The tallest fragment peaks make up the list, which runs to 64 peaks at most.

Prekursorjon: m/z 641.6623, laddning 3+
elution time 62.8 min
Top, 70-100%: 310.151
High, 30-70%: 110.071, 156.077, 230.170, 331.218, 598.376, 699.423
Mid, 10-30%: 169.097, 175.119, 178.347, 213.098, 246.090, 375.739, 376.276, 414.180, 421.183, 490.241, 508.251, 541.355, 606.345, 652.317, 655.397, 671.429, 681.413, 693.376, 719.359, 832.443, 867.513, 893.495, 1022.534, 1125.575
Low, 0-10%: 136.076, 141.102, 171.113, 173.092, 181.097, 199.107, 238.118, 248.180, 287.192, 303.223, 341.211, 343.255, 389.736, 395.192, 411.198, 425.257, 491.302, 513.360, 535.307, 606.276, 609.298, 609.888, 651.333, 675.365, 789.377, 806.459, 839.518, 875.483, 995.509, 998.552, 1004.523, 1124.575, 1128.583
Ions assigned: 156.077 = y1 | 213.098 = y2 | 310.151 = y3 | 411.198 = y4 | 508.251 = y5 | 609.298 = y6 | 331.218 = b1 | 541.355 = b3 | 598.376 = b4 | 699.423 = b5 | 867.513 = b7 | 998.552 = b8 | 490.241 = y5-H2O | 681.413 = b5-H2O | 303.223 = a1 | 513.360 = a3 | 671.429 = a5 | 839.518 = a7 | 141.102 = internal PA-CO | 169.097 = internal PA | 171.113 = internal IG | 173.092 = internal AT | 181.097 = internal TP-H2O | 199.107 = internal TP | 246.090 = internal MN | 414.180 = internal PAMN | 110.071 = Imm-H | 230.170 = cleaved tag
Candidate: (+229.16)-TPIGTPAMNMATPTPGH
Posterior probability: 0.99
Elemental formula: C80[13C]4H136N21[15N]O25S2
Theoretical neutral mass: 1921.9593 Da
Precursor mass error: +3.0 ppm
Backbone bonds with an ion: 12 of 16
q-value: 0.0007
Order not fixed by the main ion series: P2-I3, P6-A7, N9-A11

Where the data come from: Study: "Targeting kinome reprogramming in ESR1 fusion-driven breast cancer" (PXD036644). Species listed for the study: Homo sapiens and Mus musculus. The sample: material: patient-derived xenograft tumor; clinical group: ER-positive breast cancer; fraction: 04. The protease here was trypsin. The instrument in this experiment was LTQ Orbitrap; ions were fragmented by HCD.